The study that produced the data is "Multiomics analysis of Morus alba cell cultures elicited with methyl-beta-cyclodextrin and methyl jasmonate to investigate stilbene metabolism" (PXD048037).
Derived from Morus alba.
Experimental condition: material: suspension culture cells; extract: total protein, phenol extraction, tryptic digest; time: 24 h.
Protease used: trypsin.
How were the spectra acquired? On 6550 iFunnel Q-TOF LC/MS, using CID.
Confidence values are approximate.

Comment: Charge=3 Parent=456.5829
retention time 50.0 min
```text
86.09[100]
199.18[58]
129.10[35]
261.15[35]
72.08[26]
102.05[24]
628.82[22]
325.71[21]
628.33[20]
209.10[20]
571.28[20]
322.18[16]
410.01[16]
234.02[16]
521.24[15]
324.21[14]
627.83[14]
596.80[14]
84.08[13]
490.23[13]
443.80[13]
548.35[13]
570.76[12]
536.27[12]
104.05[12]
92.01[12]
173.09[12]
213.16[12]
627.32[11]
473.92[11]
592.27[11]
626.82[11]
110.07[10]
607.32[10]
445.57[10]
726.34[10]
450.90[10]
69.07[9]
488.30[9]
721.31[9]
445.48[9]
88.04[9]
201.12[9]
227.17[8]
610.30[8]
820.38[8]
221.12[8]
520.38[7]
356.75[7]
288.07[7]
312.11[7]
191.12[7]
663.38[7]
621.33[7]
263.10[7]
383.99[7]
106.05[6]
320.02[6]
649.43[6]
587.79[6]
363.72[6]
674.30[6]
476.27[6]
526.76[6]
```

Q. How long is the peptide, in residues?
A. Its length is 12 residues.

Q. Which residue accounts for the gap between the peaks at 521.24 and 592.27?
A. The step is 71.03; alanine (A) has residue mass 71.04 and matches it.

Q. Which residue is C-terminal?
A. Lysine, symbol K.

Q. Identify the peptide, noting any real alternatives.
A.
- LLAHLVEAEMNK (prob. 99%)

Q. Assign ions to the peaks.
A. 72.08 imm. V; 86.09 imm. L/I; 102.05 imm. E; 104.05 imm. M; 110.07 imm. H; 129.10 y1-H2O; 199.18 a2; 227.17 b2; 261.15 y2; 322.18 int(LAH); 324.21 b6^2; 450.90 prec-NH3^3; 521.24 y4; 526.76 y9-H2O^2; 548.35 b5; 571.28 y10^2; 592.27 y5; 627.83 y11^2; 628.33 y11^2 13C; 721.31 y6; 820.38 y7

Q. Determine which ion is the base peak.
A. m/z 86.09 = imm. L/I; the immonium ion of leucine or isoleucine.

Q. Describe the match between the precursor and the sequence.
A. Error in ppm: -0.7 (calculated m/z 456.5832).

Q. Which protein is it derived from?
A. Pyrophosphate--fructose 6-phosphate 1-phosphotransferase subunit alpha (PFP-ALPHA, W9QWQ4, Morus notabilis), residues 412 to 423.

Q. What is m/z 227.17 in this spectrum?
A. The annotation at m/z 227.17 is b2, which stands for the first 2 residues (LL), charge 1+.